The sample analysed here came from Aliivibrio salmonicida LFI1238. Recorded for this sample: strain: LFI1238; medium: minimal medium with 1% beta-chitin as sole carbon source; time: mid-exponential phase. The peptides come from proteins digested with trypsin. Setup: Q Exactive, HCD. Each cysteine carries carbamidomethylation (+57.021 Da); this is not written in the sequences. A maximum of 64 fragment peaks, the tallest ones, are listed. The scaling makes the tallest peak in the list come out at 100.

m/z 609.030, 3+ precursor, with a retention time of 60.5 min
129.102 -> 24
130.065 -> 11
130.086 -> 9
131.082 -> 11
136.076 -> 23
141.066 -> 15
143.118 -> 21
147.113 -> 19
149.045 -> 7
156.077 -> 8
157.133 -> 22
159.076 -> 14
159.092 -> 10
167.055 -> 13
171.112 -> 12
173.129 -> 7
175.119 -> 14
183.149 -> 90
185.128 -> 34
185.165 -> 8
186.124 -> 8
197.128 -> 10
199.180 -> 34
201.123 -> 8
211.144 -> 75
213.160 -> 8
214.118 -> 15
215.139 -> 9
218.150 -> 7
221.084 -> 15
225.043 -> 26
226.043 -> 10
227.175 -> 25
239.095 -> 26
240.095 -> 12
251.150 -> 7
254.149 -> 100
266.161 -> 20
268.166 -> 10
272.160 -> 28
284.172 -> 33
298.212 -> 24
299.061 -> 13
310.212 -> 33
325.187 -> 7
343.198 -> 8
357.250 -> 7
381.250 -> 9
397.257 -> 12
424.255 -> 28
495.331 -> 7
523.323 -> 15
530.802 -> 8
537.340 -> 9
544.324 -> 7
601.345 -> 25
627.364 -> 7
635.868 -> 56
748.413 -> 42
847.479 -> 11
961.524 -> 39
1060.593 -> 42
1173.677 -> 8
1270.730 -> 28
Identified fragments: {"254.149": "b3-H2O", "183.149": "int(PI-CO)", "211.144": "int(PI)", "635.868": "y11++", "1060.593": "y9", "748.413": "y6", "961.524": "y8", "185.128": "int(IA)", "199.180": "int(LI-CO)", "284.172": "y2", "310.212": "int(VPI)", "424.255": "int(PIVN)", "272.160": "b3", "1270.730": "y11", "601.345": "y5", "227.175": "int(LI)", "129.102": "y1-H2O", "298.212": "int(LIA)", "157.133": "int(IA-CO)", "143.118": "int(AV-CO)", "266.161": "y2-H2O", "147.113": "y1", "523.323": "int(PIVNV)", "214.118": "int(VN)", "141.066": "b2-H2O", "159.076": "b2", "397.257": "y3", "171.112": "int(AV)", "847.479": "y7", "131.082": "a2", "197.128": "int(VP)", "268.166": "int(AVP)", "381.250": "int(IAVP)", "215.139": "int(TL)", "537.340": "b6-H2O", "130.086": "y1-NH3", "185.165": "int(IV-CO)", "530.802": "y9++", "213.160": "int(IV)", "1173.677": "y10", "186.124": "int(VN-CO)", "251.150": "int(IH)", "544.324": "y4"}
Proposed sequence: GTLIAVPIVNVFGFIHK
Probability correct: 98%
Modifications: none | Formula: C89H141N21O20 | Calculated monoisotopic mass: 1824.0662 Da | Share of listed intensity explained: 81% | Bonds covered: 13 of 16 | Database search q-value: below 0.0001 | From protein: Succinylglutamate desuccinylase/Aspartoacylase catalytic domain-containing protein (VSAL_I0759, B6EH17) | Position in protein: 94-110 | Taxon: Aliivibrio salmonicida | Measured neutral mass: 1824.068 Da